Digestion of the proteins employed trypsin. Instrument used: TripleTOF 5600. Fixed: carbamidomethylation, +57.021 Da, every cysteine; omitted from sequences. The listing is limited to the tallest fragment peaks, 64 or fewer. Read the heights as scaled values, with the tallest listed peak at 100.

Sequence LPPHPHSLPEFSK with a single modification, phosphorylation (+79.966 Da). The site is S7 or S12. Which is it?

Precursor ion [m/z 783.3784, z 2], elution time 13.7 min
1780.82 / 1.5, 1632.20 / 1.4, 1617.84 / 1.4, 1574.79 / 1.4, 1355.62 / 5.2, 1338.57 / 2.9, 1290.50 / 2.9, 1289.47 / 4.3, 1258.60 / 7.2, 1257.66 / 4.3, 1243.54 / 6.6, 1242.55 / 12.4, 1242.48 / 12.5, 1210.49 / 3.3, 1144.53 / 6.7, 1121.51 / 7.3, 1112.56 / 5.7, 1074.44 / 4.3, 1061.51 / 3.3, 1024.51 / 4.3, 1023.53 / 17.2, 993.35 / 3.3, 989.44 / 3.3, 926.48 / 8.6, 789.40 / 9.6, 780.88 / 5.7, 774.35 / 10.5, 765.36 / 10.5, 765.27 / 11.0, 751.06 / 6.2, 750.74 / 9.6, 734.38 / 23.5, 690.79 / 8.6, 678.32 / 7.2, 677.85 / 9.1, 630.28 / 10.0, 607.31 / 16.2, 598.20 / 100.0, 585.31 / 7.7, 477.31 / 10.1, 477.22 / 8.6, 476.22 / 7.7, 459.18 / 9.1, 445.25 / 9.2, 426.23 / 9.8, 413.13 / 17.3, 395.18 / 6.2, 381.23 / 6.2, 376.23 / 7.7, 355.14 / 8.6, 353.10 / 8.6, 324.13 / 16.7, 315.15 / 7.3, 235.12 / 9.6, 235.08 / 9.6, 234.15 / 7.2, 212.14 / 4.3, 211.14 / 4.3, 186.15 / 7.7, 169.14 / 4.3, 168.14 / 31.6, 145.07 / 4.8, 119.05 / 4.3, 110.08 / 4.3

S7 fits y2 at 234.15 and y5 at 607.31; the alternative, S12, fails to. S7 is the modified position, so the peptide reads LPPHPHS(ph)LPEFSK.

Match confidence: 99%
Interpreted peaks: {"211.14": "b2", "234.15": "y2", "445.25": "b4", "607.31": "y5", "677.85": "y12-98^2", "678.32": "y11^2", "734.38": "parent-98^2", "789.40": "y7-98", "926.48": "y8-98", "1023.53": "y9-98", "1121.51": "y9", "1257.66": "y11-98", "1338.57": "y11-17", "1355.62": "y11"}